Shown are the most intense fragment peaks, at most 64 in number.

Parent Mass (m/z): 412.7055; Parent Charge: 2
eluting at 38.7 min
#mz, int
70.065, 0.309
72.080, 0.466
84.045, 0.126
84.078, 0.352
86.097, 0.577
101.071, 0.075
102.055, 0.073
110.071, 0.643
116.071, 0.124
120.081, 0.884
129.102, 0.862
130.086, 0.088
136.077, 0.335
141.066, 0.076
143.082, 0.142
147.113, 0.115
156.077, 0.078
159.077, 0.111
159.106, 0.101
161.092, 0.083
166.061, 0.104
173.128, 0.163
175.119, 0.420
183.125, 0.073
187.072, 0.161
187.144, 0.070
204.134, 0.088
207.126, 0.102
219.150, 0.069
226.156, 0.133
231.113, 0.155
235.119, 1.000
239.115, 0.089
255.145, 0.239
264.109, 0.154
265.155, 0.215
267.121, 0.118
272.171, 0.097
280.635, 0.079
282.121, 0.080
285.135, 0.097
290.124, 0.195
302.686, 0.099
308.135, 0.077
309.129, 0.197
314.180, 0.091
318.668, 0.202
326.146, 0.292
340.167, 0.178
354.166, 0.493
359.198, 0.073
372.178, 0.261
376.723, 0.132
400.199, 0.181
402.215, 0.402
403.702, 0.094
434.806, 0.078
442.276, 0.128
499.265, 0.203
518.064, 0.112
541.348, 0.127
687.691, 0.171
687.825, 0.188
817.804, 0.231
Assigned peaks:
265.155 y2
402.215 y3
499.265 y4
318.668 y5²⁺
326.146 b3
280.635 b5²⁺
354.166 b6²⁺
308.135 b3-H2O
161.092 a2
403.702 precursor-H2O²⁺
372.178 internal-HPH
70.065 Imm-P
72.080 Imm-V
110.071 Imm-H
120.081 Imm-F
Suggested sequence: STHPHFV [0.95]
Mods: none | Error: -1.5 ppm | Matched intensity: 35% | Backbone bonds with an ion: 5 of 6 | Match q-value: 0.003 | Neutral mass: 823.396 Da | Specificity: one end was not made by the enzyme

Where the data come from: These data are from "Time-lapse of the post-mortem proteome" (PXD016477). Source organism: Mus musculus. Sample details: strain: CBB6F1; material: mandible (dentary); genotype: wild type; treatment: post-mortem at 21 °C; time: 24 h post-mortem. Proteins were proteolysed with trypsin. The mass spectrometer used for acquisition was Q Exactive.